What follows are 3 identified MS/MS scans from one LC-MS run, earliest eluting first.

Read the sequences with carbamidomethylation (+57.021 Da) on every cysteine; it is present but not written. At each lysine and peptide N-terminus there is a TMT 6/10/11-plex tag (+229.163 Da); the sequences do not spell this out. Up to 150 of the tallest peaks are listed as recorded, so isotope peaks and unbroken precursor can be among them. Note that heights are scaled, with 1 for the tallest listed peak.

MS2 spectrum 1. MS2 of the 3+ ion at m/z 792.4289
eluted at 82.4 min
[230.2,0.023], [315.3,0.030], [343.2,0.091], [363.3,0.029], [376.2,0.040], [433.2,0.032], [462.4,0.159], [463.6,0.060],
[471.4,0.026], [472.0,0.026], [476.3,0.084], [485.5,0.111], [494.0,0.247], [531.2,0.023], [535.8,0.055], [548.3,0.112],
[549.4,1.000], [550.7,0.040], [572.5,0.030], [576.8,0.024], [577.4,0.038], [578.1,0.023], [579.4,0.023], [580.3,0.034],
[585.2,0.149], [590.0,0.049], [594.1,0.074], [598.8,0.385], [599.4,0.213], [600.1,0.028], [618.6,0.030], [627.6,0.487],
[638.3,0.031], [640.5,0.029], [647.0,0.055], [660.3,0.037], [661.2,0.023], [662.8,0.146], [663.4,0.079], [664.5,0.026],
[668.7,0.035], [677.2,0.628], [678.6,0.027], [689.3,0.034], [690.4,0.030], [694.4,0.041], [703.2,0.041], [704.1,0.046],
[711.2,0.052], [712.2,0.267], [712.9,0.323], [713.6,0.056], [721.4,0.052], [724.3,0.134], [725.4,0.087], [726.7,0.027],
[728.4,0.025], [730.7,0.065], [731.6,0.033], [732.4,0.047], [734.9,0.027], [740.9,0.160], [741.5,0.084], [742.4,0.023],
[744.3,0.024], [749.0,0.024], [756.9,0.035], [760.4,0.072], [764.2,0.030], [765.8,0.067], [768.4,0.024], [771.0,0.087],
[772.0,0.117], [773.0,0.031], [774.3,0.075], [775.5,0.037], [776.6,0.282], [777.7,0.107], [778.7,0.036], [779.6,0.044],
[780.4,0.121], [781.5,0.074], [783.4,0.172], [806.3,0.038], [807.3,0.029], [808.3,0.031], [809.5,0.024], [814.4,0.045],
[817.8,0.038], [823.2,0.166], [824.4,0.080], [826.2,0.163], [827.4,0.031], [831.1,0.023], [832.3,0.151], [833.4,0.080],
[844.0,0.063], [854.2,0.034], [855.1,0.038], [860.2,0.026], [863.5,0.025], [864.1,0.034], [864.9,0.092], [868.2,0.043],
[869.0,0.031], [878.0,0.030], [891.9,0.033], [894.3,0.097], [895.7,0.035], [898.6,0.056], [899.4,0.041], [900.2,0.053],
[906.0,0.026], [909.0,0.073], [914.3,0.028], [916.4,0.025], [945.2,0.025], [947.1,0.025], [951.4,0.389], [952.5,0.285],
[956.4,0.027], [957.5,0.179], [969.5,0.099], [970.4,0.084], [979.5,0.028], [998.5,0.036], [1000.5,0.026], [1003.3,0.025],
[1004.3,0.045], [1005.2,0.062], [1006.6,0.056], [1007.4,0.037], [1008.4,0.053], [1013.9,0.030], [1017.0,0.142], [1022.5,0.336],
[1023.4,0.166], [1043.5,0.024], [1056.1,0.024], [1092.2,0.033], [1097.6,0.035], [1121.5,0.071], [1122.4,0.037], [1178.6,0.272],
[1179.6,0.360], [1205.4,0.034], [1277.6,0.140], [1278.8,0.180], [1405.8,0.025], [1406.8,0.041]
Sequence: LPGYATHQVGVAGAVFDVSTR at M+1
Posterior probability: 99%
Modifications: only the fixed ones
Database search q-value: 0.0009
Protein match: Nucleoside diphosphate-linked moiety X motif 6 (Nudt6, Q8CH40)
Organism: Mus musculus
Order not fixed by the main ion series: P2-Y4, A5-T6, F16-D17, V18-R21
Fragment ions:
- 549.4: b8++
- 677.2: b11++
- 627.6: b10++
- 951.4: y9
- 598.8: b9++
- 1179.6: b9-NH3
- 1022.5: y10
- 712.9: b12++
- 952.5: y9 isotope
- 776.6: b14++
- 1178.6: y12
- 957.5: b17++
- 823.2: y7
- 1023.4: y10 isotope
- 826.2: b15++
- 740.9: b13++
- 462.4: y4
- 832.3: b6
- 1277.6: y13
- 724.3: y6
- 772.0: y15++
- 485.5: b7++
- 969.5: b7
- 894.3: y8
- 343.2: b1
- 476.3: y9++ or b7-H2O++
- 833.4: b6 isotope
- 1121.5: y11
- 1122.4: y11 isotope
- 660.3: b4
- 1097.6: b8

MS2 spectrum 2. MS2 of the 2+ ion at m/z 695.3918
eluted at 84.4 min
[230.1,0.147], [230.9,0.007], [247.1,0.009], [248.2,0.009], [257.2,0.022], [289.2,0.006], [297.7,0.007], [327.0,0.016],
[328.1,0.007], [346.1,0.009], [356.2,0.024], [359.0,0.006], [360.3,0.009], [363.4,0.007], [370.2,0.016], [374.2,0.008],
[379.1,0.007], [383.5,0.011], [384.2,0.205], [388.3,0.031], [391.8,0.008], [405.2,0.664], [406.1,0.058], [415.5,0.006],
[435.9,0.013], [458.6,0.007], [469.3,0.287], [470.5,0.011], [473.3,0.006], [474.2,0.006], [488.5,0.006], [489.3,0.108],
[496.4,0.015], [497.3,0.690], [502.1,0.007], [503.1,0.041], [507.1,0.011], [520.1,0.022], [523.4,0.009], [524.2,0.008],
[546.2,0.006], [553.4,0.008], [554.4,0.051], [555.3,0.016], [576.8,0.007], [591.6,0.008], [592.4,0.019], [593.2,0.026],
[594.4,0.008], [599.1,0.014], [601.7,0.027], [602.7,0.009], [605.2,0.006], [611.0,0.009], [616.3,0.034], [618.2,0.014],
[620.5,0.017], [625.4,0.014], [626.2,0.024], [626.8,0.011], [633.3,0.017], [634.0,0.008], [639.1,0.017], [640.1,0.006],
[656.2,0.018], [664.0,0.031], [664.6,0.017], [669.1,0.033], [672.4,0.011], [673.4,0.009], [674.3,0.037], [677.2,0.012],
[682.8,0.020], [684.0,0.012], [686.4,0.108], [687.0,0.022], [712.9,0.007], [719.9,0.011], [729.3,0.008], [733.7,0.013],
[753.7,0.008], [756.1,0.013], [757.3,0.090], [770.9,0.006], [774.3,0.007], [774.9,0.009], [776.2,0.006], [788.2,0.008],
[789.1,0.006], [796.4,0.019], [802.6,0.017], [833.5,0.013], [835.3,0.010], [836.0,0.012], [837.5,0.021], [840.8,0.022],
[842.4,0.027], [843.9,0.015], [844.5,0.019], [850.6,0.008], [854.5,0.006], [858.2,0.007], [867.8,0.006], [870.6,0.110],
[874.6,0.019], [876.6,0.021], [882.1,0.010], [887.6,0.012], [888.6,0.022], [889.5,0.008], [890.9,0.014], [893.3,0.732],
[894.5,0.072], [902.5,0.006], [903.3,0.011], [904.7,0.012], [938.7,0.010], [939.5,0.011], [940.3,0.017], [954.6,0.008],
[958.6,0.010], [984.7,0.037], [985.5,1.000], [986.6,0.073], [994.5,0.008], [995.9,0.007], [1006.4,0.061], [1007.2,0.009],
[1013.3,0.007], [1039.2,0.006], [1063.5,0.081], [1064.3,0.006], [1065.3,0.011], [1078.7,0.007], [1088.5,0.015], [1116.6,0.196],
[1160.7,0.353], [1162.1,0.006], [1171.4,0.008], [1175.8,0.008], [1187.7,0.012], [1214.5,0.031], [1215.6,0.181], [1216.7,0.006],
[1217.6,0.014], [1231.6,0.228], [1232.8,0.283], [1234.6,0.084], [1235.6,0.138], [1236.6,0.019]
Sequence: PGLPYLDMVR
Posterior probability: 99%
Modifications: only the fixed ones
Precursor error: +0.1 ppm
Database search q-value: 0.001
Protein match: Delta-aminolevulinic acid dehydratase (Alad, P10518)
Organism: Mus musculus
Order not fixed by the main ion series: P4-Y5
Fragment ions:
- 985.5: b7
- 893.3: y7
- 497.3: b3
- 405.2: y3
- 469.3: a3
- 384.2: b2
- 1116.6: b8
- 1215.6: b9
- 870.6: b6
- 686.4: prec-H2O++
- 757.3: b5
- 1063.5: y9
- 986.6: b7 isotope
- 894.5: y7 isotope
- 406.1: y3 isotope
- 616.3: y5-NH3
- 388.3: y3-NH3
- 356.2: a2
- 520.1: y4
- 257.2: y2-NH3
- 1216.7: b9 isotope

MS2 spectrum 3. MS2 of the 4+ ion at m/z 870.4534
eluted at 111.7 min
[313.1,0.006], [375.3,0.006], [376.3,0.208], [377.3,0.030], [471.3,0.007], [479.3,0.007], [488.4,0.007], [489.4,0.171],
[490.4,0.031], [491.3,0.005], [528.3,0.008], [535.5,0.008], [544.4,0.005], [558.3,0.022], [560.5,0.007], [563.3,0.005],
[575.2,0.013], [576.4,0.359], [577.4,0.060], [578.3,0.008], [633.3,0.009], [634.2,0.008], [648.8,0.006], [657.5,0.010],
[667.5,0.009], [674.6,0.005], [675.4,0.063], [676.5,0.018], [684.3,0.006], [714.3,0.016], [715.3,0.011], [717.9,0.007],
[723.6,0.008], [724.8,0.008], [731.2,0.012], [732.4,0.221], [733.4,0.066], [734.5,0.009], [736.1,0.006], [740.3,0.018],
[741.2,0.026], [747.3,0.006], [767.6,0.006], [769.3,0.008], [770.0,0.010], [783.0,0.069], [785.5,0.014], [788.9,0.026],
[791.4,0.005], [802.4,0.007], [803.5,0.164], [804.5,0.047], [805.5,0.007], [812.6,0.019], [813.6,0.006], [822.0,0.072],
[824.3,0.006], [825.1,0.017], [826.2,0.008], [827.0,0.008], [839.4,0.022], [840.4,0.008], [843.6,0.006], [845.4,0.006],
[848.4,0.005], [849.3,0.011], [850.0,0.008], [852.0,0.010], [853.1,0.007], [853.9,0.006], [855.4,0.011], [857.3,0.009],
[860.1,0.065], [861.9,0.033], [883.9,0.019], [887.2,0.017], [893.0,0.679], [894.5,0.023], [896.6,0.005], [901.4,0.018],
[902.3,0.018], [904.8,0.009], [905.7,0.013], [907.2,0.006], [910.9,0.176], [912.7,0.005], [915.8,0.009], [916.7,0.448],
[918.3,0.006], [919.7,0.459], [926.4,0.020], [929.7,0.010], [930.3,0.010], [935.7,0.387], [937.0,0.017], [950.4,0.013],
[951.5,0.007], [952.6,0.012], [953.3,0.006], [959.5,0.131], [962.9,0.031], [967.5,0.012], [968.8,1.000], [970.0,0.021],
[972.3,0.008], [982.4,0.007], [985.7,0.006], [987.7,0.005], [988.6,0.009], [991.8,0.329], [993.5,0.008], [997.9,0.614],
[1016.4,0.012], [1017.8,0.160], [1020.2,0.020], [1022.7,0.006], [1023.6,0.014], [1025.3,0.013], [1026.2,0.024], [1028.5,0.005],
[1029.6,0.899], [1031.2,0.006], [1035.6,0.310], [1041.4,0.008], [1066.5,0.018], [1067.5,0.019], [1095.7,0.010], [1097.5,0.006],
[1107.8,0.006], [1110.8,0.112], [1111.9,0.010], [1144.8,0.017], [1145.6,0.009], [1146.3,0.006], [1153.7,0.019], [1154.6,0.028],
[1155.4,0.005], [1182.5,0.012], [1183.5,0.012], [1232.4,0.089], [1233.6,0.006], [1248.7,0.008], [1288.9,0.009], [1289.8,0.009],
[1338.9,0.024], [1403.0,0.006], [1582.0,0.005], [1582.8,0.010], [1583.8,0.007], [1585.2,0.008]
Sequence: SCHGWVLGEHGDSSVPVWSGVNVAGVSLK
Posterior probability: 99%
Modifications: only the fixed ones
Precursor error: -0.7 ppm
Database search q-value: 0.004
Protein match: L-lactate dehydrogenase A chain (Ldha, P06151)
Organism: Mus musculus
Order not fixed by the main ion series: S1-D12, S13-V15, P16-V17, S19-G20
Fragment ions:
- 968.8: b26+++
- 893.0: b23+++
- 997.9: b27+++
- 919.7: b15++
- 916.7: b24+++
- 935.7: b25+++
- 576.4: y3
- 732.4: y5
- 376.3: y1
- 489.4: y2
- 803.5: y6
- 1017.8: b17++
- 1110.8: b18++
- 1232.4: b21++
- 783.0: b12++
- 733.4: y5 isotope
- 860.1: b22+++
- 675.4: y4
- 577.4: y3 isotope
- 804.5: y6 isotope
- 490.4: y2 isotope
- 377.3: y1 isotope
- 788.9: b20+++
- 1338.9: b23++
- 839.4: b5-H2O
- 676.5: y4 isotope
- 840.4: b5-H2O isotope

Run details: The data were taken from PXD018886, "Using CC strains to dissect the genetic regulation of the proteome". The sample comes from Mus musculus. Liver proteomes from male and female mice of 58 Collaborative Cross inbred strains were profiled to study genetic and sex regulation of protein abundance and map protein QTLs. Samples were multiplexed in twelve TMT11plex sets with a pooled reference channel, each fractionated before LC-MS/MS. Protein cleavage by trypsin. Fragmentation: CID; instrument: Orbitrap Fusion Lumos. Fragment m/z values are accurate only to about 0.5.